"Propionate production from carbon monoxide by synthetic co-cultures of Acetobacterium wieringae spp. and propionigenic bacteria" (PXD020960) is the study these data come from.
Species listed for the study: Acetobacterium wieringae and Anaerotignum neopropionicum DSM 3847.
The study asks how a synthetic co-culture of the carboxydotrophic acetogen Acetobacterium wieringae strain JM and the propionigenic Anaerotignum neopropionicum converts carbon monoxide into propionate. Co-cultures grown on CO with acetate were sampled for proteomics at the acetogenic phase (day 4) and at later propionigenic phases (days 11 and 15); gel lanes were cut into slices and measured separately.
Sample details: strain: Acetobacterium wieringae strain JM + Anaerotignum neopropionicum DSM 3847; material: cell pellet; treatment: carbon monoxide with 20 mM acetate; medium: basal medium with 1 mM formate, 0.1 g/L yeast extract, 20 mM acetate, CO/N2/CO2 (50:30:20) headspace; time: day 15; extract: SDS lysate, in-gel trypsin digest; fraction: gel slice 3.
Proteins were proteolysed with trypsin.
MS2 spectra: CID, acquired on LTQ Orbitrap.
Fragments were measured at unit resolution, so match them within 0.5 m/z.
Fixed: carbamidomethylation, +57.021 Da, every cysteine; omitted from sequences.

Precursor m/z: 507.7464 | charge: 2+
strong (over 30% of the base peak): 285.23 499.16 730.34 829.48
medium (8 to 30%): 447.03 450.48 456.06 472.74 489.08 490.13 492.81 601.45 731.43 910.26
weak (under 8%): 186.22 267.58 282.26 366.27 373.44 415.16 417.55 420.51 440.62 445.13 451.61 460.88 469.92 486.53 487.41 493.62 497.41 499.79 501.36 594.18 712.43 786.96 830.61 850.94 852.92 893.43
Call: NAVENNPEK (confident, 99%)
Chemical formula: C41H67N13O17
Organism: Anaerotignum neopropionicum
Precursor neutral mass: 1013.478 Da
Assigned peaks: 373.44 is y3 +PEK; 487.41 is y4 +N; 601.45 is y5 +N; 730.34 is y6 +E; 829.48 is y7 +V; 186.22 is b2 +NA; 285.23 is b3 +V; 712.43 is y6-H2O; 499.16 is prec-H2O(2+); 731.43 is y6 13C; 830.61 is y7 13C